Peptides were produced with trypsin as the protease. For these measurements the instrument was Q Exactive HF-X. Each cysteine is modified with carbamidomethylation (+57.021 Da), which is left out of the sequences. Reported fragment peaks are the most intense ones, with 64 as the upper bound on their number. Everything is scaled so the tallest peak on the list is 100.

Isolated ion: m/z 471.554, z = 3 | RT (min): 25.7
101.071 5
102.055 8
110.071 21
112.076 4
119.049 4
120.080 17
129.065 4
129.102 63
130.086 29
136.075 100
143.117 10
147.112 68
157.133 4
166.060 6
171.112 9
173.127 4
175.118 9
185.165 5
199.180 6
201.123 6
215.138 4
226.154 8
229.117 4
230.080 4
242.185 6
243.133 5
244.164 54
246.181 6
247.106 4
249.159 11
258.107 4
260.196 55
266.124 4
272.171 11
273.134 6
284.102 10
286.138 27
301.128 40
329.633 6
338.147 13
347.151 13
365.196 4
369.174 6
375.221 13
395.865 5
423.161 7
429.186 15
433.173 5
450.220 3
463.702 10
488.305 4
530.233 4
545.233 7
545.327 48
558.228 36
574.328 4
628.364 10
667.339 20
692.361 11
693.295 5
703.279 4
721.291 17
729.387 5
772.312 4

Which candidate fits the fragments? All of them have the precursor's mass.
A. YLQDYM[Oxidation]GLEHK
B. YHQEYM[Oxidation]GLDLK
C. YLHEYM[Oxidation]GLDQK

Which one? B, YHQEYM[Oxidation]GLDLK. Counting the matched b and y ions gives 1 for A, 10 for B and 1 for C.

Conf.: 99%
Peak annotations:
| m/z | ion |
|---|---|
| 147.112 | y1 |
| 260.196 | y2 |
| 375.221 | y3 |
| 488.305 | y4 |
| 545.327 | y5 |
| 692.361 | y6 |
| 301.128 | b2 |
| 429.186 | b3 |
| 558.228 | b4 |
| 721.291 | b5 |
| 129.102 | y1-H2O |
| 130.086 | y1-NH3 |
| 242.185 | y2-H2O |
| 628.364 | y6-CH4SO |
| 703.279 | b5-H2O |
| 273.134 | a2 |
| 530.233 | a4 |
| 693.295 | a5 |
| 450.220 | precursor-CH4SO^3 |
| 143.117 | int GL-CO |
| 171.112 | int GL |
| 201.123 | int LD-CO |
| 229.117 | int LD |
| 258.107 | int QE |
| 266.124 | int HQ |
| 286.138 | int GLD |
| 433.173 | int M[Oxidation]GLD |
| 101.071 | Q immonium |
| 102.055 | E immonium |
| 110.071 | H immonium |
| 136.075 | Y immonium |